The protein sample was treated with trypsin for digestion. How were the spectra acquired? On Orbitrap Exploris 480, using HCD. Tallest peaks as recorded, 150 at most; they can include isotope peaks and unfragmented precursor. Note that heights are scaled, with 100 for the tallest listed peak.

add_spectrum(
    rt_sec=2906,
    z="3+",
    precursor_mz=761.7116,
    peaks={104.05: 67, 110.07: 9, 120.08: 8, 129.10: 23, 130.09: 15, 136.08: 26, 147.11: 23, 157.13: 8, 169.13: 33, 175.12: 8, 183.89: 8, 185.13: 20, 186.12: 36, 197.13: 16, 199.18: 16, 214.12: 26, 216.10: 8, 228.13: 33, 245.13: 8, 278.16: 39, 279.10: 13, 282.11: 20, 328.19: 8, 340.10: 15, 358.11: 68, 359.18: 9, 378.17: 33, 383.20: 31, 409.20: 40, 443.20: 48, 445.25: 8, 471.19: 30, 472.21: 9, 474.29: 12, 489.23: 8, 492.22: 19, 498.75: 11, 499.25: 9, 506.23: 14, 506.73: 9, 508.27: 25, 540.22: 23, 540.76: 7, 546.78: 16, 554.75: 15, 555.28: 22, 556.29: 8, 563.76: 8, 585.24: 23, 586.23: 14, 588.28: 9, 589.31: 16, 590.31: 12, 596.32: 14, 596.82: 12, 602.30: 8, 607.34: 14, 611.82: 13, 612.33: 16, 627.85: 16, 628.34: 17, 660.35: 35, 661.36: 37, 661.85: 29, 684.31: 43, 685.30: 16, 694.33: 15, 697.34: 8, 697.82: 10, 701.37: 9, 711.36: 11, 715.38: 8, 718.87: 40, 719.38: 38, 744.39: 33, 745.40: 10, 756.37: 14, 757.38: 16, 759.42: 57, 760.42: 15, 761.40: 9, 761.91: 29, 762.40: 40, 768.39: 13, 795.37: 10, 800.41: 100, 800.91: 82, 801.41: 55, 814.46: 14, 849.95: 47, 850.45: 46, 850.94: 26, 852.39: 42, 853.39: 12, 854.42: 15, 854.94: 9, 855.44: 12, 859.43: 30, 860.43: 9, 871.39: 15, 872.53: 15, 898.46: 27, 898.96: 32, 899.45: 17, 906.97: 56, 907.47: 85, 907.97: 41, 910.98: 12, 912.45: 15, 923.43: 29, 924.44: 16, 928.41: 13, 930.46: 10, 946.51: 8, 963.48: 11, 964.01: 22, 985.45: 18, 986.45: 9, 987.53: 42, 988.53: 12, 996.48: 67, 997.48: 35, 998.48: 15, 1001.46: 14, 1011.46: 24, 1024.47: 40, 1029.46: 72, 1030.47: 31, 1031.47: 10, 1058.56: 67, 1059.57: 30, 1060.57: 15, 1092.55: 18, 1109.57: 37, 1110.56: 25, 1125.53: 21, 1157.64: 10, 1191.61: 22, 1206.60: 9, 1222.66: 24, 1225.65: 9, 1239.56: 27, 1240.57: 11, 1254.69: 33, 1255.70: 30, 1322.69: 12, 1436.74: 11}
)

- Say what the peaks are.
  147.11 is y1 | 278.16 is y2 | 409.20 is y3 | 508.27 is y4 | 607.34 is y5 | 744.39 is y6 | 859.43 is y7 | 996.48 is y8 | 498.75 is y8++ | 1109.57 is y9 | 555.28 is y9++ | 1222.66 is y10 | 611.82 is y10++ | 661.36 is y11++ | 1436.74 is y12 | 718.87 is y12++ | 800.41 is y13++ | 849.95 is y14++ | 906.97 is y15++ | 358.11 is b3 | 471.19 is b4 | 585.24 is b5 | 684.31 is b6 | 129.10 is y1-H2O | 130.09 is y1-NH3 | 1092.55 is y9-NH3 | 546.78 is y9-NH3++ | 898.46 is y15-NH3++ | 340.10 is b3-H2O | 443.20 is a4 | 186.12 is int. NV-CO | 214.12 is int. NV | 228.13 is int. LN | 245.13 is int. ML | 279.10 is int. YD | 328.19 is int. DVL | 359.18 is int. MLN | 378.17 is int. VYD | 492.22 is int. NVYD | 104.05 is immonium M | 110.07 is immonium H | 136.08 is immonium Y | 499.25 is y8++ isotope | 719.38 is y12++ isotope | 800.91 is y13++ isotope | 801.41 is y13++ 2nd isotope | 850.45 is y14++ isotope | 860.43 is y7 isotope | 898.96 is y15-NH3++ isotope | 899.45 is y15-NH3++ 2nd isotope | 907.47 is y15++ isotope | 907.97 is y15++ 2nd isotope | 997.48 is y8 isotope | 998.48 is y8 2nd isotope

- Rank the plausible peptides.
  1. (-17.03)-QDMLNVYDVLLHDHVVMMK 0.99

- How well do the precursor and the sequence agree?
  The calculated m/z is 761.7039, so the error is +10.2 ppm.

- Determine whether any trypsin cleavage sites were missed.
  Missed sites: 0.

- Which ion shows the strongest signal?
  m/z 800.41 is due to y13++, that is, the last 13 residues (YDVLLHDHVVMMK), charge 2+.

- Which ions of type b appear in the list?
  b3, b4, b5 and b6.